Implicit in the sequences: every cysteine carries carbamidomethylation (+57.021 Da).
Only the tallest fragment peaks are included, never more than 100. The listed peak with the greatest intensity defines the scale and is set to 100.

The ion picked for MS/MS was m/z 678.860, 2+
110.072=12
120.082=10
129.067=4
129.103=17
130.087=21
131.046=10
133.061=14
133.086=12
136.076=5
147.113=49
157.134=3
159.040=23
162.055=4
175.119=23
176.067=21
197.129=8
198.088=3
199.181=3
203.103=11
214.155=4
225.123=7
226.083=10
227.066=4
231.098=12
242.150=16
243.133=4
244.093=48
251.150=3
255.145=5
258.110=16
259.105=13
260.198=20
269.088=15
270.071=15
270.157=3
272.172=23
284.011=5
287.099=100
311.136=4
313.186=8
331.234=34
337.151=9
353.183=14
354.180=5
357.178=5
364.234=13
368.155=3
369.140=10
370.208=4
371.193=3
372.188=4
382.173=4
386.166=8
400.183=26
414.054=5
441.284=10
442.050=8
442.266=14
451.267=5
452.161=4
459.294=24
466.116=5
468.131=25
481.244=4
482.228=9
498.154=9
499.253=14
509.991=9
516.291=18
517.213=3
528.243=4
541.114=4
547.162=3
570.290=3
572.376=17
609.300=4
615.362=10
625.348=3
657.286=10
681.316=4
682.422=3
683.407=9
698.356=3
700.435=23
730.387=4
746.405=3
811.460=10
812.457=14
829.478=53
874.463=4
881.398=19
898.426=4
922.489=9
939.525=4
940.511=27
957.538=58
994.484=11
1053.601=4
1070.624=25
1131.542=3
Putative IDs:
#1 [Carbamyl]-DQLQEQLQALK	99%
Molecular formula: C57H97N17O21
Calculated monoisotopic mass: 1355.7045 Da
Bond coverage: 10 of 10
Protein: Nuclear mitotic apparatus protein 1 (NUMA1, Q14980)
Taxon: Homo sapiens
Order not fixed by the main ion series: none
Ions assigned: 147.113 [y1], 260.198 [y2], 331.234 [y3], 459.294 [y4], 572.376 [y5], 700.435 [y6], 829.478 [y7], 957.538 [y8], 1070.624 [y9], 159.040 [b1], 287.099 [b2], 400.183 [b3], 528.243 [b4], 657.286 [b5], 898.426 [b7], 129.103 [y1-H2O], 130.087 [y1-NH3], 441.284 [y4-H2O], 442.266 [y4-NH3], 683.407 [y6-NH3], 812.457 [y7-NH3], 939.525 [y8-H2O], 940.511 [y8-NH3], 1053.601 [y9-NH3], 269.088 [b2-H2O], 270.071 [b2-NH3], 382.173 [b3-H2O], 881.398 [b7-NH3], 131.046 [a1], 259.105 [a2], 372.188 [a3], 214.155 [int QL-CO], 242.150 [int QL], 258.110 [int QE], 313.186 [int LQA], 353.183 [int LQE-H2O], 368.155 [int QEQ-H2O], 370.208 [int QLQ], 371.193 [int LQE], 386.166 [int QEQ], 499.253 [int QLQE]

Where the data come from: This sample is of Homo sapiens origin. Recorded for this sample: strain: HEK293T; material: cells; method: Q Exactive, data-dependent MS/MS. Digested with trypsin. The experiment used HCD for fragmentation.